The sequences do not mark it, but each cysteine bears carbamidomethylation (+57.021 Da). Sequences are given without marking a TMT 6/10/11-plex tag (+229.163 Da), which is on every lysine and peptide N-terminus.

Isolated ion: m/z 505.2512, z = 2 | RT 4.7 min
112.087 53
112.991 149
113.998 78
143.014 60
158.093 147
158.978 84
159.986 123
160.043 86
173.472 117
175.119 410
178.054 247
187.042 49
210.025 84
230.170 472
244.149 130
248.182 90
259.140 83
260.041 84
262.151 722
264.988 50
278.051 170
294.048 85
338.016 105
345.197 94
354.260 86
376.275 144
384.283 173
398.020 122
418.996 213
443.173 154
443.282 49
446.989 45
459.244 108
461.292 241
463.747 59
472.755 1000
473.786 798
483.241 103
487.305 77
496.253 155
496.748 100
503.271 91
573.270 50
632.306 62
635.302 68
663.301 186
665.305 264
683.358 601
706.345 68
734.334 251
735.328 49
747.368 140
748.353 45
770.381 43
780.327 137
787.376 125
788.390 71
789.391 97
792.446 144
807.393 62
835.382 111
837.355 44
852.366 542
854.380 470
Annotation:
| m/z | ion |
|---|---|
| 175.119 | y1 |
| 665.305 | y6 |
| 345.197 | b1 |
| 503.271 | b3 |
| 663.301 | b4 |
| 734.334 | b5 |
| 835.382 | b6 |
| 158.093 | y1-NH3 |
| 259.140 | y2-NH3 |
| 635.302 | a4 |
| 706.345 | a5 |
| 112.087 | immonium R-NH3 |
| 230.170 | cleaved tag |
Match: DASCATR
Probability: 90%
Modifications: only the fixed ones
Molecular formula: C36[13C]4H69N12[15N]O15S
Error: +1.7 ppm
Explained intensity: 21%
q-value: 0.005
Protein's organism: Chlamydomonas reinhardtii
Precursor neutral mass: 1008.488 Da
Stretches of unproven order: A2-S3

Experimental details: The sample originates from Chlamydomonas reinhardtii. Conditions of this sample: material: extracellular vesicles from culture medium. The protein sample was treated with trypsin for digestion. Setup: Orbitrap Fusion, HCD.